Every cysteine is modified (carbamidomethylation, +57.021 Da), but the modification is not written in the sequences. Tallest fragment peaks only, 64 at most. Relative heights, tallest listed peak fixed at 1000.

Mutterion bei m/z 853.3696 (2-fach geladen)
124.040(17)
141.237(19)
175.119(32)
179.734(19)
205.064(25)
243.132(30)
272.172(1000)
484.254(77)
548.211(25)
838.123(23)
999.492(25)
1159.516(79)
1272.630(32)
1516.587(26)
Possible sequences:
* GM(+15.99)NDLCGMDLVPDPR (99%)
Modified residues: oxidation on M2
Formula: C68H112N20O25S3
Monoisotopic mass: 1704.7270 Da
Explained intensity: 87%
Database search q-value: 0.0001
Protein: Cytochrome c oxidase subunit 5A, mitochondrial (LOC113502157, A0A7E5WF97)
Location: 63-77
Species: Trichoplusia ni
Observed mass: 1704.725 Da
Residues the ladder does not order: G1-M2, N3-L5, G7-V11, P12-D13
Ion assignments: y1 at 175.119; b2 at 205.064; y2 at 272.172; y4 at 484.254; y9 at 999.492; y10 at 1159.516

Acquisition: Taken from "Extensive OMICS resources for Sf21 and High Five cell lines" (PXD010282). The study's record names Spodoptera frugiperda and Trichoplusia ni. Recorded for this sample: strain: High Five; material: cells; extract: tryptic peptides, high pH reversed-phase prefractionated; method: MaxQuant Andromeda peak list, HCD FTMS. Peptides were produced with trypsin as the protease. Multiply charged fragments may be listed at their singly charged m/z, since the data were charge-deconvoluted.